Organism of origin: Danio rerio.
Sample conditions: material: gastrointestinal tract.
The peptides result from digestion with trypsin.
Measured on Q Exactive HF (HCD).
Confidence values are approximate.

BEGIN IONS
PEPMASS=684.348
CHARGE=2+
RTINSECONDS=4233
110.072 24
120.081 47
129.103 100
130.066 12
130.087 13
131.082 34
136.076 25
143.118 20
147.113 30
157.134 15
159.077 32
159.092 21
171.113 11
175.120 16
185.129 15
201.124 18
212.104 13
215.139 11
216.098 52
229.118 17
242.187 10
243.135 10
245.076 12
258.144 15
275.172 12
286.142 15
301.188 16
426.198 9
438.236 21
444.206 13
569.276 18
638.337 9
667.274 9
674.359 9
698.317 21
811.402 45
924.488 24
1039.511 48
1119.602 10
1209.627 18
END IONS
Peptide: SAGLDILEMYQK 99%
Modifications: none; Formula: C60H98N14O20S; Theoretical neutral mass: 1366.6803 Da; Backbone bonds with an ion: 10 of 11; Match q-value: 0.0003; Protein: Enoyl-CoA delta isomerase 1, mitochondrial (eci1, A0A8M1P1C1); Residues: 104-115; Precursor neutral mass: 1366.681 Da; Cleavage: one end was not made by the enzyme; Order not fixed by the main ion series: S1-A2
Assignments:
* 129.103 = y1-H2O
* 130.087 = y1-NH3
* 131.082 = a2
* 136.076 = immonium Y
* 143.118 = GL-CO internal
* 147.113 = y1
* 159.077 = b2
* 171.113 = GL internal
* 201.124 = LD-CO internal
* 215.139 = LE-CO internal
* 216.098 = b3
* 229.118 = LD internal
* 243.135 = LE internal
* 258.144 = y2-NH3
* 275.172 = y2
* 286.142 = GLD internal
* 426.198 = b5-H2O
* 438.236 = y3
* 444.206 = b5
* 569.276 = y4
* 698.317 = y5
* 811.402 = y6
* 924.488 = y7
* 1039.511 = y8
* 1209.627 = y10